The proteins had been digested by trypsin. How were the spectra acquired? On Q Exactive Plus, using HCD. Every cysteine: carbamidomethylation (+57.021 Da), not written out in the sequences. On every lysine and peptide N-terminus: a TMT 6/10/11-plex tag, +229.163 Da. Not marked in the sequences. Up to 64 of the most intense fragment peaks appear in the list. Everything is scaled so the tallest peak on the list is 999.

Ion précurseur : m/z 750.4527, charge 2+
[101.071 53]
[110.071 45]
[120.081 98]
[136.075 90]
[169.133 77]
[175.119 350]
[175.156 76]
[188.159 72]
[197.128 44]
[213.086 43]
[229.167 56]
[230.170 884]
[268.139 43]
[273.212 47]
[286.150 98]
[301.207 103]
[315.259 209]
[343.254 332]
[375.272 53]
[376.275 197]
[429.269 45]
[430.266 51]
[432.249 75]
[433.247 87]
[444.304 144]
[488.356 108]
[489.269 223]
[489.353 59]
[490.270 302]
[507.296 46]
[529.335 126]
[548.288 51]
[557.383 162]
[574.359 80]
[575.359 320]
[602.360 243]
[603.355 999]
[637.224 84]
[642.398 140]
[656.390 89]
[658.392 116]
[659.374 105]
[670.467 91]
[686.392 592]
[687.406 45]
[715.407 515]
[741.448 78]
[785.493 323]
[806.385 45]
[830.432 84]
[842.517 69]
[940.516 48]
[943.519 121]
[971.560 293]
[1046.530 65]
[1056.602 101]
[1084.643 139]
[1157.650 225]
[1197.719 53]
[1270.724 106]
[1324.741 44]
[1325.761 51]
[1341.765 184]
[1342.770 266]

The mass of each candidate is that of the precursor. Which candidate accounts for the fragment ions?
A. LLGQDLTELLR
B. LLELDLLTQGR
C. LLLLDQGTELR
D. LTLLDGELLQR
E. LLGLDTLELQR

LTLLDGELLQR, candidate D. b and y ions with a match: 3 for A, 4 for B, 3 for C, 16 for D and 7 for E.

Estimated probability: 99%
Peak labels: 230.170 -> cleaved tag, 715.407 -> y6, 175.119 -> y1, 343.254 -> b1, 785.493 -> b5, 971.560 -> b7, 1157.650 -> y10, 315.259 -> a1, 557.383 -> b3, 444.304 -> b2, 1084.643 -> b8, 943.519 -> y8, 658.392 -> y5, 1056.602 -> y9, 286.150 -> y2-17, 670.467 -> b4, 830.432 -> y7, 741.448 -> parent-18(2+), 842.517 -> b6, 101.071 -> imm(Q), 1197.719 -> b9